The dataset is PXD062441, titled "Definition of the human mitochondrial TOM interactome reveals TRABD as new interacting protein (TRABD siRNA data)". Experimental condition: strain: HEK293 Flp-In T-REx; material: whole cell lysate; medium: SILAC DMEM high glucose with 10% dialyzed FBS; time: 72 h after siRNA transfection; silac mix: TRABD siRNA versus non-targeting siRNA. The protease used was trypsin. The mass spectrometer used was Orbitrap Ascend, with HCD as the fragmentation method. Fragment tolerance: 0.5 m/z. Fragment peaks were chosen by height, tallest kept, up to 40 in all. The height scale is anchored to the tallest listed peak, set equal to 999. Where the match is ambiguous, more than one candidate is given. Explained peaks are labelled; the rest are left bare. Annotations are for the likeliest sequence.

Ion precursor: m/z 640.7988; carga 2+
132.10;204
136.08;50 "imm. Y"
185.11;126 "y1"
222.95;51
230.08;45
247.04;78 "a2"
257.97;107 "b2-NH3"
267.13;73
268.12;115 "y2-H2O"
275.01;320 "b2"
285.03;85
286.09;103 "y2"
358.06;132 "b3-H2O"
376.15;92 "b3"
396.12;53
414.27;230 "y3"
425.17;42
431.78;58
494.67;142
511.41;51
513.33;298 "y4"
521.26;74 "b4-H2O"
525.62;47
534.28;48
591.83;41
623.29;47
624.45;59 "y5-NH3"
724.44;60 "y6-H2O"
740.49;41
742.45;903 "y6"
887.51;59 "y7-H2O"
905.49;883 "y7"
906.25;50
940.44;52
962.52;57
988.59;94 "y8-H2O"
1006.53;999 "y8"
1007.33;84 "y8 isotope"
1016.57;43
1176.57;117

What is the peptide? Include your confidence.
NC[+57.0215]TYTQVQTR[+10.0083]
How sure: near certain

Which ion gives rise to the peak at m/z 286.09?
Peak at m/z 286.09, assigned y2: the last 2 residues (TR), charge 1+.

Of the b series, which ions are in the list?
b2 and b3.

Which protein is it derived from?
Transcription elongation factor A protein 1 (TCEA1, P23193), residues 270 to 279; it is shared, with other genes numbering 1.